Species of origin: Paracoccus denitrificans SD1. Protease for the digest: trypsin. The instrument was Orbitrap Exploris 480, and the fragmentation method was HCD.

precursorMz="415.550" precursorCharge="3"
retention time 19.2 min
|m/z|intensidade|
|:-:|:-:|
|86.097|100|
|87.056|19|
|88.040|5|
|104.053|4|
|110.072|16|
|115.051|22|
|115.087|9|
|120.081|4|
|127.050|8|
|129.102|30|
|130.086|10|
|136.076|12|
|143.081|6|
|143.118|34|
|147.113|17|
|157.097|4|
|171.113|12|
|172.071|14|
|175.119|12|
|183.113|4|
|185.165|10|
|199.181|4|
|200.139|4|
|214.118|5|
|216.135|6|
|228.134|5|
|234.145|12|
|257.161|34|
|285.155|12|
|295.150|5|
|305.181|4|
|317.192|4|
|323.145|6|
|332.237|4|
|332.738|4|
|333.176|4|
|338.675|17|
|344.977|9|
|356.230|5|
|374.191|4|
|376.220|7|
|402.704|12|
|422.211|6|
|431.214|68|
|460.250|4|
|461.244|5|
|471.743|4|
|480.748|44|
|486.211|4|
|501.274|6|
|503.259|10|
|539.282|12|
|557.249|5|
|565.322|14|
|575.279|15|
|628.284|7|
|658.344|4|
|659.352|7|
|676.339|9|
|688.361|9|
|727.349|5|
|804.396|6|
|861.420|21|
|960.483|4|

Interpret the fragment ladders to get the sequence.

The precursor appears at m/z 415.550 with charge 3+; its neutral mass is 1243.628 Da.

y ladder as read from the C-terminus, with water plus a proton (19.018) as the base:
y1 147.113: +128.095 = K
y2 234.145: +87.032 = S
y3 305.181: +71.036 = A
y4 376.220: +71.039 = A
y5 539.282: +163.062 = Y
y6 676.339: +137.057 = H
y 804.396: +128.057 = a gap, perhaps Q, or A + G
y 861.420: +57.024 = G
y 960.483: +99.063 = V
Gap from the last y ion to MH+: 284.15 = a gap, perhaps Q + R

In the b series, reading runs from the N-terminus and begins at a proton (1.007):
b 115.051: +114.044 = perhaps N, or G + G
b 172.071: +57.020 = G
b 285.155: +113.084 = L/I

These singly charged ions give only part of the sequence: [114.044]GLVG[128.057]HYAASK. I and L are not distinguished.

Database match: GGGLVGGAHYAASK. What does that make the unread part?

114.044 Da is GG, whose residues add up to 114.043.
128.057 Da is GA, whose residues add up to 128.059.
Peptide mass: 1243.631 Da (calculated).

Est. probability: 99%
Explained peaks:
147.113,y1
234.145,y2
305.181,y3
376.220,y4
539.282,y5
676.339,y6
338.675,y6++
374.191,y7++
804.396,y8
402.704,y8++
861.420,y9
431.214,y9++
960.483,y10
480.748,y10++
115.051,b2
172.071,b3
285.155,b4
129.102,y1-H2O
130.086,y1-NH3
216.135,y2-H2O
422.211,y9-H2O++
471.743,y10-H2O++
87.056,a2
257.161,a4
115.087,int(AA-CO)
143.081,int(AA)
143.118,int(GL-CO)
157.097,int(VG)
171.113,int(GL)
214.118,int(VGG)
228.134,int(GGL)
323.145,int(GGAH)
86.097,immonium L/I
110.072,immonium H
136.076,immonium Y